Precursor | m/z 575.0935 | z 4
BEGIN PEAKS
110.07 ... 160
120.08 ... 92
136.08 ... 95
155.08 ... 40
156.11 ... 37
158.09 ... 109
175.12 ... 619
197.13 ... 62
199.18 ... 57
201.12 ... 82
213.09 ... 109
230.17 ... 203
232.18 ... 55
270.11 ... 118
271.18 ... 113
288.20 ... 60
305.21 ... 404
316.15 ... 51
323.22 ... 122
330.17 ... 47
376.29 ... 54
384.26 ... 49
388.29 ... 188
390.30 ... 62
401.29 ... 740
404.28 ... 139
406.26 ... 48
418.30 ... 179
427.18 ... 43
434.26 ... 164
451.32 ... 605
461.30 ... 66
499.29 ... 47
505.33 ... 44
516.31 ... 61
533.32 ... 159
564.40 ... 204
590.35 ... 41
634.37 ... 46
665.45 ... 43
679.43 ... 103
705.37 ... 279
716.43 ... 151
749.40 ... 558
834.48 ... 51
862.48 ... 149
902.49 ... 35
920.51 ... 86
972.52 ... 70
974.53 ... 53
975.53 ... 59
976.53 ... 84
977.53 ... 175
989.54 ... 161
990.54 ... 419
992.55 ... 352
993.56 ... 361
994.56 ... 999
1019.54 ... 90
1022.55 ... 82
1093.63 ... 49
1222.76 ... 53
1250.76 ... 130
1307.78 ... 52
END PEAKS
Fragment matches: 451.32 [y1]; 564.40 [y2]; 679.43 [y3]; 404.28 [b1]; 533.32 [b2]; 590.35 [b3]; 705.37 [b4]; 1250.76 [b6]; 1307.78 [b7]; 376.29 [a1]; 505.33 [a2]; 1222.76 [a6]; 305.21 [cleaved tag]
Sequence: [TMTpro]-VEGDLK[TMTpro]GPDVDIK[TMTpro] (confidence 0.99)
Modified residues: a TMTpro tag on the N-terminus, a TMTpro tag on K6 and a TMTpro tag on K13
Calculated mass: 2296.3460 Da
Intensity explained: 22%
Cleavages seen: 9 of 12
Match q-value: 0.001
Protein: AHNAK nucleoprotein (Ahnak, E9Q616)
Organism: Mus musculus
Measured neutral mass: 2296.345 Da
Order taken from the database: L5-K6, P8-V10

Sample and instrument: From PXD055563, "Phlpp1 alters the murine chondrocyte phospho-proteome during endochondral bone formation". Organism(s): Mus musculus. Conditions of this sample: material: chondrocytes; extract: total protein (unenriched); fraction: 01. Protein cleavage by trypsin. MS used: Orbitrap Fusion Lumos.